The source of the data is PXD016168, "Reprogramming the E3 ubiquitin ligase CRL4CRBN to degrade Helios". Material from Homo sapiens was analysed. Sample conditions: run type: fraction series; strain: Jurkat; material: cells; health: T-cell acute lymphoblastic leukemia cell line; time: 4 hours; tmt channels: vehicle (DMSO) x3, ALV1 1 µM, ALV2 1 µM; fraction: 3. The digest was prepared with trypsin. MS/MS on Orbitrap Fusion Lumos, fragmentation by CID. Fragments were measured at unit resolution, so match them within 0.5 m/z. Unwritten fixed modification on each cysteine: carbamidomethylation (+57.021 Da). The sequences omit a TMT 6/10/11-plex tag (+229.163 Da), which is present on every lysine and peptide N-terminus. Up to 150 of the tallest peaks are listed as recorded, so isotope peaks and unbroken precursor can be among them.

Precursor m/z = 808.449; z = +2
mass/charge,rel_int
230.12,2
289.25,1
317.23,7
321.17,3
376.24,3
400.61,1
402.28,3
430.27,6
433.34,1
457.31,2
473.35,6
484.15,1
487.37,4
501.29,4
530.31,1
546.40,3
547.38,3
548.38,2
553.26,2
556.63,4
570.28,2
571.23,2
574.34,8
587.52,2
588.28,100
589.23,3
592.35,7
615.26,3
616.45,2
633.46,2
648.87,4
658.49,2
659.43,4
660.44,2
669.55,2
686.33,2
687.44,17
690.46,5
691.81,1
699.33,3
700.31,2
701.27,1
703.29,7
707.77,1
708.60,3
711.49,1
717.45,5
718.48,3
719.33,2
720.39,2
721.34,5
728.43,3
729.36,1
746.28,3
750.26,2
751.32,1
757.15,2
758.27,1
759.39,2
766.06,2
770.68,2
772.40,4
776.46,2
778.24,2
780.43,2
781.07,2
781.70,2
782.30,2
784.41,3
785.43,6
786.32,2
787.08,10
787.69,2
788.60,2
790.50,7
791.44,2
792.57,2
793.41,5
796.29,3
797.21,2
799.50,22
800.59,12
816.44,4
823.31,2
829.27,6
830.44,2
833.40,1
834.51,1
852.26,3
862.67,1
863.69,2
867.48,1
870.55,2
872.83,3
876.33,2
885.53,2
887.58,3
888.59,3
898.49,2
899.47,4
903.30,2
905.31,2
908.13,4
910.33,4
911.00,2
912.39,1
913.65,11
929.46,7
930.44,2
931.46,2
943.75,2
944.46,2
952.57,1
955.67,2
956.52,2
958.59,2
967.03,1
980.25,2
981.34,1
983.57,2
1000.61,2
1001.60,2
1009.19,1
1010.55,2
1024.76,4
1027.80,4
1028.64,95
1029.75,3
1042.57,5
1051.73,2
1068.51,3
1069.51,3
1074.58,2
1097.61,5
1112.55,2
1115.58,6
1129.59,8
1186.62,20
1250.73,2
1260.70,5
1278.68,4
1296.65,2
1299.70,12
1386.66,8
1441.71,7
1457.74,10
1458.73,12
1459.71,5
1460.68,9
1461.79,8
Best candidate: SLGSLLLDSYYR
Posterior probability: 99%
Mods: only the fixed ones
Calculated mass: 1614.8820 Da
Matched intensity: 54%
Bonds covered: 11 of 11
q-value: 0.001
Source protein: Phosphatidylinositol-3,5-bisphosphate 3-phosphatase MTMR6 (MTMR6, Q9Y217)
Measured neutral mass: 1614.883 Da
Peaks accounted for: 501.29 y3; 588.28 y4; 703.29 y5; 816.44 y6; 929.46 y7; 1042.57 y8; 1129.59 y9; 1186.62 y10; 1299.70 y11; 317.23 b1; 430.27 b2; 487.37 b3; 574.34 b4; 687.44 b5; 913.65 b7; 1028.64 b8; 1115.58 b9; 1278.68 b10; 1441.71 b11; 321.17 y2-NH3; 570.28 y4-H2O; 686.33 y5-NH3; 1010.55 b8-H2O; 1097.61 b9-H2O; 1260.70 b10-H2O; 402.28 a2; 546.40 a4; 659.43 a5; 1250.73 a10; 799.50 precursor-H2O++; 589.23 y4 isotope; 930.44 y7 isotope; 1029.75 b8 isotope